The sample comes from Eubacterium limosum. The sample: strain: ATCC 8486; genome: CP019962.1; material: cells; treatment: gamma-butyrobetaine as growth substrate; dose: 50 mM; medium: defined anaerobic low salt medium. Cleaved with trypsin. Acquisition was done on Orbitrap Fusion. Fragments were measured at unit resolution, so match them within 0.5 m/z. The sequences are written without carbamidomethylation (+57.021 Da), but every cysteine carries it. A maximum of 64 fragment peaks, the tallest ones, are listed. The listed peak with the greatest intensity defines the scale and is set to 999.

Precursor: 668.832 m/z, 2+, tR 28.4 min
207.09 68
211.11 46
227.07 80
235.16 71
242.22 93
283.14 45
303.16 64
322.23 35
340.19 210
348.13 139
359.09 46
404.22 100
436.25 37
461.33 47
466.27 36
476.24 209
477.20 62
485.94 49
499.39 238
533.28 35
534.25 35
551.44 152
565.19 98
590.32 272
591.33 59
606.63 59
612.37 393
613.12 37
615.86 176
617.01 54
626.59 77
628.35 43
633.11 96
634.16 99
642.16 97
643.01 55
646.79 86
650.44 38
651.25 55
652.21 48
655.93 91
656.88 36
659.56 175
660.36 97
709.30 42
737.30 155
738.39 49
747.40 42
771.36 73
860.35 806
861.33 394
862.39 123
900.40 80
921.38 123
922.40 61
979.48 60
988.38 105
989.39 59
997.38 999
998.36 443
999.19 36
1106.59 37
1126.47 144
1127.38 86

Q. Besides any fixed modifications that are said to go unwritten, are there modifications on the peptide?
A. No modification to report.

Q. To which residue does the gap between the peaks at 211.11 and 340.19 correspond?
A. The distance between the peaks is 129.08, which fits the residue mass of glutamate (E), 129.04.

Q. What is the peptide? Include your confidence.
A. LPEPYFGETGAR
Assignment confidence: 0.99

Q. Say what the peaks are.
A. y3 at 303.16, y4 at 404.22, y5 at 533.28, y6 at 590.32, y7 at 737.30, y8 at 900.40, y9 at 997.38, y9++ at 499.39, y10 at 1126.47, y11++ at 612.37, b2 at 211.11, b3 at 340.19, b6 at 747.40, y9-H2O at 979.48, b3-H2O at 322.23, y6 iso1 at 591.33, y7 iso1 at 738.39, y9 iso1 at 998.36, y10 iso1 at 1127.38

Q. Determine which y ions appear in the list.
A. y3, y4, y5, y6, y7, y8, y9, y10 and y11.

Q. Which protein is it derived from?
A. Tryptophan--tRNA ligase (trpS, A0AAC9W2Z0), residues 177 to 188.

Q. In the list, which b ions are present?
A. b2, b3 and b6.

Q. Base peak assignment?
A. The peak at m/z 997.38 is the ion y9, which here means the last 9 residues (PYFGETGAR), charge 1+.